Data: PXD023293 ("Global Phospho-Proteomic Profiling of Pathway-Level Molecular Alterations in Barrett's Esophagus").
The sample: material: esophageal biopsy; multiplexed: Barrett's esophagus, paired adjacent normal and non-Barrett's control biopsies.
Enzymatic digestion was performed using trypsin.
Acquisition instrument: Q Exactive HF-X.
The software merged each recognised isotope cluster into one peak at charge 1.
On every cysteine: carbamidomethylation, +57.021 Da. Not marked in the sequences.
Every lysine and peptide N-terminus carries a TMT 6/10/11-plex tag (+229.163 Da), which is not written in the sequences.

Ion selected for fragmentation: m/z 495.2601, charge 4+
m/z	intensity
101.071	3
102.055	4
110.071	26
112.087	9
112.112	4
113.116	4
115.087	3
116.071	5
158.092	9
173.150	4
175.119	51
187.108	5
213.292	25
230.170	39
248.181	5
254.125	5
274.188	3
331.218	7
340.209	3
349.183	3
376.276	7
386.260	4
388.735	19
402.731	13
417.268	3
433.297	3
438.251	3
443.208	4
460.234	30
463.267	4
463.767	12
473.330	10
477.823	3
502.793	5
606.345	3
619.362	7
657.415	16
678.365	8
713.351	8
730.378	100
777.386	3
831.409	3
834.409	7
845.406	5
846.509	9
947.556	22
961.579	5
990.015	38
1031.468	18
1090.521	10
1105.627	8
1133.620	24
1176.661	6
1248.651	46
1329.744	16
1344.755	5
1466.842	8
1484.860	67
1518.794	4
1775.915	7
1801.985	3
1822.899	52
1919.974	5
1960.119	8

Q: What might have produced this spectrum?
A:
* STKGDGEDNRPGMR [confident, 99%]

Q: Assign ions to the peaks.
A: imm. E = 102.055, imm. R-NH3 = 112.087, y1-NH3 = 158.092, y1 = 175.119, tag ion = 230.170, y4-NH3 = 443.208, y4 = 460.234, b6(2+) = 502.793, y6-NH3 = 713.351, y6 = 730.378, y13(2+) = 831.409, y7 = 845.406, b5 = 947.556, y9 = 1031.468, a7 = 1105.627, b7 = 1133.620, b8 = 1248.651, b10 = 1518.794